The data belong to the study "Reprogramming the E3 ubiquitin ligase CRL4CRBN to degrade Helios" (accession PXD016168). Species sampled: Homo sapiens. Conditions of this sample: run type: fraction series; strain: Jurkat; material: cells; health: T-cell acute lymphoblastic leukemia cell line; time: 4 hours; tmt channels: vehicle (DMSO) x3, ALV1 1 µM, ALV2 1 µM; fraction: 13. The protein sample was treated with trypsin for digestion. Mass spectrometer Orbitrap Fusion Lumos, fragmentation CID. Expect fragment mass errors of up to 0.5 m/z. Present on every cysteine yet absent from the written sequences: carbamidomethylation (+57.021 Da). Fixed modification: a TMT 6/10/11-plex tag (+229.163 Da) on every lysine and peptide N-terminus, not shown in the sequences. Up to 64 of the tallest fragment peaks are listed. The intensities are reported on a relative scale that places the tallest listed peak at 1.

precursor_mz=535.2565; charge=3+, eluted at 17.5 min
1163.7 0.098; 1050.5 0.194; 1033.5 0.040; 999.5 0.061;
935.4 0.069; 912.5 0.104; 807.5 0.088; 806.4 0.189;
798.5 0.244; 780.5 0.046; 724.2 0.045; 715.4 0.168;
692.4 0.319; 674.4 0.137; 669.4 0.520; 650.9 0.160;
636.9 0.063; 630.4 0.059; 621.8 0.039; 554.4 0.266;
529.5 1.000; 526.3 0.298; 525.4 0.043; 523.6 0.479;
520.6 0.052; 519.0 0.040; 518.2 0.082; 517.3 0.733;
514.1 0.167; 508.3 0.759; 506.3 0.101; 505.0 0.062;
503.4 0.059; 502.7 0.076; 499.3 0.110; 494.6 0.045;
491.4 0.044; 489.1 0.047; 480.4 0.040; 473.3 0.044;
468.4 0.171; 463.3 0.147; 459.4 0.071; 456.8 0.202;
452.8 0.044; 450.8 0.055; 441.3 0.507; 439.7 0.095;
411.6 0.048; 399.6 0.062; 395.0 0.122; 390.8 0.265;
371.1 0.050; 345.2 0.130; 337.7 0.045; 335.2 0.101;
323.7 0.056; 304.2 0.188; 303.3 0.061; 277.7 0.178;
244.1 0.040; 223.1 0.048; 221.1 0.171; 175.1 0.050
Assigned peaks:
y1+ +R 175.1
y2+ +E 304.2
y3+ +H 441.3
y3++ 221.1
y4+ +L 554.4
y4++ 277.7
y5+ +D 669.4
y5++ 335.2
y6+ +E 798.5
y7+ +N 912.5
y7++ 456.8
y8+ +S 999.5
y10++ +YP 630.4
b1+ +D 345.2
b2+ +Y 508.3
b4+ +PS 692.4
b5+ +N 806.4
b6+ +E 935.4
b6++ 468.4
b7+ +D 1050.5
b8+ +L 1163.7
b9++ +H 650.9
b10++ +E 715.4
y6-H2O++ 390.8
b4-H2O+ 674.4
b5-H2O++ 395.0
b6-H2O++ 459.4
b7-NH3+ 1033.5
a2+ 480.4
parent-H2O+++ 529.5
b5+ isotope 807.5
Potential peptides:
1. DYPSNEDLHER (confidence 99%)
Modifications: only the fixed ones | Elemental formula: C65[13C]4H103N18[15N]O25 | Precursor mass error: -0.0 ppm | Share of listed intensity explained: 66% | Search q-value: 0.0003 | Neutral mass: 1602.748 Da